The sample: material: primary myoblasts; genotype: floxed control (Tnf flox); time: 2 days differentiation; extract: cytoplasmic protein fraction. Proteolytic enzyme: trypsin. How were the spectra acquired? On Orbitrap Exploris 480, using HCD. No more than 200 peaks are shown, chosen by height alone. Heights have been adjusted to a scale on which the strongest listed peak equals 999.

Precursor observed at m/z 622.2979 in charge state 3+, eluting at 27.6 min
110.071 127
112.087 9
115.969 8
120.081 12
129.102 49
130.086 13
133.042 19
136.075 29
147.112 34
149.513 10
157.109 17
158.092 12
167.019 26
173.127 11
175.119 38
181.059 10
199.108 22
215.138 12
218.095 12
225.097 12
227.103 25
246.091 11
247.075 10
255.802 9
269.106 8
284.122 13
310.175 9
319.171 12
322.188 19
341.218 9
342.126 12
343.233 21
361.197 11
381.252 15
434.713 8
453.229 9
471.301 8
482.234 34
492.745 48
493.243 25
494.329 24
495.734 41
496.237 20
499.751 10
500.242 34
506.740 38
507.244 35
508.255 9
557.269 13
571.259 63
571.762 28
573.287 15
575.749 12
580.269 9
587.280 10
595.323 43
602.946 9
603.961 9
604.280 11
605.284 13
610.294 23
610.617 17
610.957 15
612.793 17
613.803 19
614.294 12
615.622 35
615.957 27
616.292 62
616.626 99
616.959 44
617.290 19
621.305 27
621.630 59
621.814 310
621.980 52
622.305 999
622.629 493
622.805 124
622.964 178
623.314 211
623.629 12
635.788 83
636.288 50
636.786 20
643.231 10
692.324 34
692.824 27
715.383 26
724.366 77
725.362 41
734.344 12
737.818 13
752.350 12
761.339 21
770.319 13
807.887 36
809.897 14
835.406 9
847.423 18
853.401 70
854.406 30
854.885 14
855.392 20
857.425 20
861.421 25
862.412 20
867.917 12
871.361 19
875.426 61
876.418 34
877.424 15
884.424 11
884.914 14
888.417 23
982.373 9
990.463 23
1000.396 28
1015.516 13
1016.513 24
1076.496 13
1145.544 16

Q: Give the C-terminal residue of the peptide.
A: The residue is arginine (R).

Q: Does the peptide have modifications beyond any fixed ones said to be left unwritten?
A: Yes, the following: carbamidomethylation on C8.

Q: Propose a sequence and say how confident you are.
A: RPLGFGSC[Carbamidomethyl]HEELYSGR
Match probability: 99%

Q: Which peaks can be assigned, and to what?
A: y1 at 175.119; y3 at 319.171; y4 at 482.234; y5 at 595.323; y6 at 724.366; y7 at 853.401; y8 at 990.463; y8 2+ at 495.734; y9 2+ at 575.749; y15 2+ at 854.885; b7 at 715.383; b8 at 875.426; b9 2+ at 506.740; b10 2+ at 571.259; b11 2+ at 635.788; b12 2+ at 692.324; y1-H2O at 157.109; y1-NH3 at 158.092; y7-H2O at 835.406; a8 at 847.423; p-H2O 3+ at 616.292; p-NH3 3+ at 616.626; immonium H at 110.071; immonium R-NH3 at 112.087; immonium F at 120.081; immonium C(cam) at 133.042; immonium Y at 136.075; y8 2+ isotope at 496.237; b9 2+ isotope at 507.244; b10 2+ isotope at 571.762; p-NH3 3+ isotope at 616.959; p-NH3 3+ 2nd isotope at 617.290; b11 2+ isotope at 636.288; b11 2+ 2nd isotope at 636.786; b12 2+ isotope at 692.824; y7 isotope at 854.406; y15 2+ isotope at 855.392